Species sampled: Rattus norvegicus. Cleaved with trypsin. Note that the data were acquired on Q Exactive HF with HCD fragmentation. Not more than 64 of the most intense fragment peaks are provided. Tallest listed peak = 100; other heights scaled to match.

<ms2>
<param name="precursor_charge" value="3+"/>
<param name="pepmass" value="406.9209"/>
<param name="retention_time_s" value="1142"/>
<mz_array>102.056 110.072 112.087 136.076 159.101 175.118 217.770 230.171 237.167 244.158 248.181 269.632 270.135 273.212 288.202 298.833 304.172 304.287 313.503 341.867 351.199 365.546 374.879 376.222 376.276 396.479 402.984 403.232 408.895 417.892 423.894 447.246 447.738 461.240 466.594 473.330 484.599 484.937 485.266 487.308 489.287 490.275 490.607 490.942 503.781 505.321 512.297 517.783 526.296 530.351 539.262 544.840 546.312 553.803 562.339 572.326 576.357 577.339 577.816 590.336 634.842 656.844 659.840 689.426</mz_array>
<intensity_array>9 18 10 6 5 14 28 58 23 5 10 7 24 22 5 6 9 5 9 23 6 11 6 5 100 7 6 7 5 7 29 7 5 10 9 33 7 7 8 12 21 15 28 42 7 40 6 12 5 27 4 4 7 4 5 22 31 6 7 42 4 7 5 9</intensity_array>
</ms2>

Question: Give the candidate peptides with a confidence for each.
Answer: (+229.16)-TSATVGPK(+229.16) [98%]

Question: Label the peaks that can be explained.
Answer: {"230.171": "cleaved tag", "237.167": "y2++", "376.276": "y1", "473.330": "y2", "489.287": "b3", "530.351": "y3", "562.339": "a4", "572.326": "b4-H2O", "590.336": "b4"}

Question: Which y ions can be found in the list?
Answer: y1, y2 and y3.

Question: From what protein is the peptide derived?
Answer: Histone H2A (H2ax, A0ABK0LP96), residues 121 to 128.

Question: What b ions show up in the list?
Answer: b3 and b4.

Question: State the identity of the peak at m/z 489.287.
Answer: m/z 489.287: b3, the first 3 residues (TSA), charge 1+.